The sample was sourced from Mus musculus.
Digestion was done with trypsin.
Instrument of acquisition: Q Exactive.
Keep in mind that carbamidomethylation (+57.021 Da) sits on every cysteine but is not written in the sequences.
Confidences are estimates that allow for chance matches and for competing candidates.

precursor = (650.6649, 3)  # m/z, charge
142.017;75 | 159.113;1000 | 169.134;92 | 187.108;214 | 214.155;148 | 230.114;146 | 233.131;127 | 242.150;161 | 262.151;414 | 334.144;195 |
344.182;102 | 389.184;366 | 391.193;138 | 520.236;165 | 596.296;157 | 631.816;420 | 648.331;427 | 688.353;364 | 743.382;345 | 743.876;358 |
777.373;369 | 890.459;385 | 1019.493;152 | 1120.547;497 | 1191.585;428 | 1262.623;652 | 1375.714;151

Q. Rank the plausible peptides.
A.
1. SVM[+15.9949]LQIAATELEKEESR (very high, 99%)

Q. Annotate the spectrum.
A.
159.113  a_2
1262.623  y_11
1120.547  y_9
1191.585  y_10
648.331  y_5
631.816  y_11++
262.151  y_2
890.459  y_7
777.373  y_6
389.184  internal M[+15.9949]LQ
688.353  y_12++
743.876  y_13-NH3++
743.382  y_13-H2O++
187.108  b_2
334.144  b_3
520.236  y_4
242.150  internal LQ
596.296  y_10++
1019.493  y_8
1375.714  y_12
214.155  internal LQ-CO
391.193  y_3
344.182  internal TEL